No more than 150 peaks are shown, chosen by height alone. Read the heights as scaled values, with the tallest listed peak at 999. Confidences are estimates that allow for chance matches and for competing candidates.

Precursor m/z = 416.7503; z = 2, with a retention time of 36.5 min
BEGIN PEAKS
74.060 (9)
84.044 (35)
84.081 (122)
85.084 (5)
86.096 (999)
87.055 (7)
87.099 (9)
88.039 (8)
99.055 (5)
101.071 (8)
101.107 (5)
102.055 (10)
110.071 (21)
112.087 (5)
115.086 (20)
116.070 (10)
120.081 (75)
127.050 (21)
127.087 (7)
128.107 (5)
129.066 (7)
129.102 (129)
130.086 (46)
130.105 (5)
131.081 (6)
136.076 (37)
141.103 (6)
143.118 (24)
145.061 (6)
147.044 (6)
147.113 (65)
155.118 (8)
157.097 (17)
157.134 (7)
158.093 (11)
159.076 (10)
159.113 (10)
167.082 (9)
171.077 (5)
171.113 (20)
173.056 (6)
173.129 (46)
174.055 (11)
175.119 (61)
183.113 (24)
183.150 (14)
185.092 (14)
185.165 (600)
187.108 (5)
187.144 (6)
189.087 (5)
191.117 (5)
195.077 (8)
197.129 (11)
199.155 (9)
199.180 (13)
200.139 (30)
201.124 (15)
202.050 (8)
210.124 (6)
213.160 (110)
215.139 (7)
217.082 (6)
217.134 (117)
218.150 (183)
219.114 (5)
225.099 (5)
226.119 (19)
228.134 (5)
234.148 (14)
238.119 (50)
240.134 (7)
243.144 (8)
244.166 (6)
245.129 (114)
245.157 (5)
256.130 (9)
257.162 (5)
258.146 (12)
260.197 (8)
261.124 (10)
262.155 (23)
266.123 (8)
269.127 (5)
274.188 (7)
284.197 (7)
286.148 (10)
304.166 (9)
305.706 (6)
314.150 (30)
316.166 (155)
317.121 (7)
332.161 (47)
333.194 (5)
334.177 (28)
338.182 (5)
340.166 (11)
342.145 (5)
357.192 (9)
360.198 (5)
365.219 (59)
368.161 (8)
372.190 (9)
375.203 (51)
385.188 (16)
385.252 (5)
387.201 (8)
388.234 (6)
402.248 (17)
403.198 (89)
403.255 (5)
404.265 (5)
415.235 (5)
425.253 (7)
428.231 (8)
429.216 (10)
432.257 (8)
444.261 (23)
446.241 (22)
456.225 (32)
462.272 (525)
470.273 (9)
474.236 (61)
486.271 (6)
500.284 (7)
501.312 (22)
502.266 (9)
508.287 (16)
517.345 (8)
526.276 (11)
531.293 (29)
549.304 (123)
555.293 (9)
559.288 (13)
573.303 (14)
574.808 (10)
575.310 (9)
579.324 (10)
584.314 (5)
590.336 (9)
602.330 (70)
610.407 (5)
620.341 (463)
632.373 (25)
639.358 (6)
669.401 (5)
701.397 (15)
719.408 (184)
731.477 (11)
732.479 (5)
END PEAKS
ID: IVASPFAK
How sure: 99%
Modified residues: none
Theoretical neutral mass: 831.4854 Da
Precursor error: +0.7 ppm
Backbone bonds with an ion: 7 of 7
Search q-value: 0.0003
Protein: Dihydrolipoamide acetyltransferase component of pyruvate dehydrogenase complex (KIW84_065047, A0A9D5A927)
Location: 180-187
Organism: Pisum sativum
Order not shown by the fragments: none
Identified fragments:
84.081,imm. K-NH3
85.084,imm. K-NH3 M+1
86.096,imm. L/I
87.099,imm. L/I M+1
101.107,imm. K
120.081,imm. F
129.102,y1-H2O+
130.086,y1-NH3+
130.105,y1-H2O+ M+1
131.081,int. AS-CO
143.118,int. VA-CO
147.113,y1+
157.097,int. SP-CO
159.076,int. AS
167.082,int. SP-H2O
171.113,int. VA
185.092,int. SP
185.165,a2+
191.117,int. FA-CO
200.139,y2-H2O+
201.124,y2-NH3+
213.160,b2+
217.134,int. PF-CO
218.150,y2+
219.114,int. FA
238.119,int. ASP-H2O
240.134,int. VAS-H2O
245.129,int. PF
256.130,int. ASP
258.146,int. VAS
284.197,b3+
314.150,int. SPF-H2O
316.166,int. PFA
332.161,int. SPF
365.219,y3+
403.198,int. ASPF
444.261,y4-H2O+
462.272,y4+
531.293,y5-H2O+
549.304,y5+
602.330,y6-H2O+
620.341,y6+
701.397,y7-H2O+
719.408,y7+

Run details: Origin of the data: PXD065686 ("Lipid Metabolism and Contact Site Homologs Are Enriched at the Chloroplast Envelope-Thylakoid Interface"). Origin (species): Lathyrus oleraceus. Recorded for this sample: material: chloroplast membrane fraction; extract: sucrose gradient membrane fraction, in-gel tryptic digest. Enzyme used for proteolysis: trypsin. The measurements were made on Orbitrap Eclipse.